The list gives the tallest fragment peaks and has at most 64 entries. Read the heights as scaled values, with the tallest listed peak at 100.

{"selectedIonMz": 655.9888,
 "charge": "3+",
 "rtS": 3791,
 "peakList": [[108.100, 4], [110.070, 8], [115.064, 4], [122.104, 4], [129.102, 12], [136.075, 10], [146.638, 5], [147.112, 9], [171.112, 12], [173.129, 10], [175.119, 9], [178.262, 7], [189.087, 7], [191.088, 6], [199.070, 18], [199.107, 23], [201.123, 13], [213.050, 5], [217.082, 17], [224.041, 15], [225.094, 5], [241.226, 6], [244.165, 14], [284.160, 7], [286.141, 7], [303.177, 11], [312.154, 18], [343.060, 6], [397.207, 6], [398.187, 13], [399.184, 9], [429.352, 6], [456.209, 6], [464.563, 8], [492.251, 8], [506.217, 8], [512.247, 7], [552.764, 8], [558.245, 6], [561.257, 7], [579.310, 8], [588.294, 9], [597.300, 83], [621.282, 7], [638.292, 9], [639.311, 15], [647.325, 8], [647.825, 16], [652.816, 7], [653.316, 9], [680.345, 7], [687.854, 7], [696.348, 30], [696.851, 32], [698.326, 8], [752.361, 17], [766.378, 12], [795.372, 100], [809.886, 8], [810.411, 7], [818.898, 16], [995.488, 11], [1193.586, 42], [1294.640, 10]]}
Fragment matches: 175.119 [y(1) +R] | 303.177 [y(2) +Q] | 561.257 [y(4) +EE] | 698.326 [y(5) +H] | 795.372 [y(6) +P] | 398.187 [y(6)²⁺] | 995.488 [y(8) +SI] | 1193.586 [y(10) +PT] | 597.300 [y(10)²⁺] | 1294.640 [y(11) +T] | 647.825 [y(11)²⁺] | 696.348 [y(12)²⁺ +P] | 818.898 [y(15)²⁺ +SGT] | 217.082 [b(2) +ES] | 588.294 [y(10)-H2O²⁺] | 639.311 [y(11)-NH3²⁺] | 766.378 [y(14)-H2O²⁺] | 809.886 [y(15)-H2O²⁺] | 199.070 [b(2)-H2O] | 312.154 [b(3)-H2O] | 399.184 [b(4)-H2O] | 456.209 [b(5)-H2O] | 189.087 [a(2)] | 171.112 [int(TP-CO)] | 173.129 [int(SI-CO)] | 199.107 [int(TP)] | 201.123 [int(SI)] | 286.141 [int(PTS)] | 397.207 [int(TPTP)] | 110.070 [imm. H] | 696.851 [y(12)²⁺+i]
Proposed peptides:
1. ESISGTPTPTSIPHEEQR - 0.99
Modifications: none
Calculated monoisotopic mass: 1964.9439 Da
Precursor error: +0.3 ppm
Matched intensity: 70%
Backbone bonds with an ion: 11 of 17
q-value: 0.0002
Residues the ladder does not order: E1-S2, S4-T6, P9-T10, S11-I12

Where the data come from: Sample details: organism: Saccharomyces cerevisiae. Digestion of the proteins employed trypsin. The technique used to fragment the peptides was HCD.